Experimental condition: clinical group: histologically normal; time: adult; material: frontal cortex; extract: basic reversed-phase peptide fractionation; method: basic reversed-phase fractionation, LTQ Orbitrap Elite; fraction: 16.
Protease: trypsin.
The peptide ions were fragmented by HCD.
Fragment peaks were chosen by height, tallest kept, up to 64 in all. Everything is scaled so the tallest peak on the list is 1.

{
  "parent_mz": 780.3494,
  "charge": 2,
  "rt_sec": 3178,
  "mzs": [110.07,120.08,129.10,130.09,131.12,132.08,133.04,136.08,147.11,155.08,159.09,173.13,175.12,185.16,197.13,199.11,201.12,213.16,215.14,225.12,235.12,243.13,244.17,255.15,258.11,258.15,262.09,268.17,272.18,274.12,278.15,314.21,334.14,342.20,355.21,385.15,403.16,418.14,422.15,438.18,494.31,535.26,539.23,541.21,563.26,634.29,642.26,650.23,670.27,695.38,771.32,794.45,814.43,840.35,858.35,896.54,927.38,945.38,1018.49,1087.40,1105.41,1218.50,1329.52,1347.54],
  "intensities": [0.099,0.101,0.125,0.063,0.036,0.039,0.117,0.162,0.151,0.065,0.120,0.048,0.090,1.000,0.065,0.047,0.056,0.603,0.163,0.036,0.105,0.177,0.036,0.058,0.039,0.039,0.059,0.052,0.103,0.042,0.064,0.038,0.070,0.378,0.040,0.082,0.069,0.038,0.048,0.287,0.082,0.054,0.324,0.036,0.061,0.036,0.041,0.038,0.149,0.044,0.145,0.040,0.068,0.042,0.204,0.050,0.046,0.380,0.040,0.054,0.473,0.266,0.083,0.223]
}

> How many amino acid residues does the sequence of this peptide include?
Number of residues: 13.

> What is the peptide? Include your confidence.
VIELC(+57.02)SSTMTC(+57.02)MK (confident)

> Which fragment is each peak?
129.10 = y1-H2O | 130.09 = y1-NH3 | 133.04 = C(cam) immonium | 147.11 = y1 | 185.16 = a2 | 213.16 = b2 | 215.14 = int(IE-CO) | 225.12 = int(IE-H2O) | 243.13 = int(IE) | 262.09 = int(TC(+57.02)) | 274.12 = int(LC(+57.02)) | 278.15 = y2 | 314.21 = a3 | 334.14 = int(TMT) | 342.20 = b3 | 385.15 = int(ELC(+57.02)-H2O) | 403.16 = int(ELC(+57.02)) | 438.18 = y3 | 539.23 = y4 | 670.27 = y5 | 771.32 = y6 | 840.35 = y7-H2O | 858.35 = y7 | 927.38 = y8-H2O | 945.38 = y8 | 1087.40 = y9-H2O | 1105.41 = y9 | 1218.50 = y10 | 1329.52 = y11-H2O | 1347.54 = y11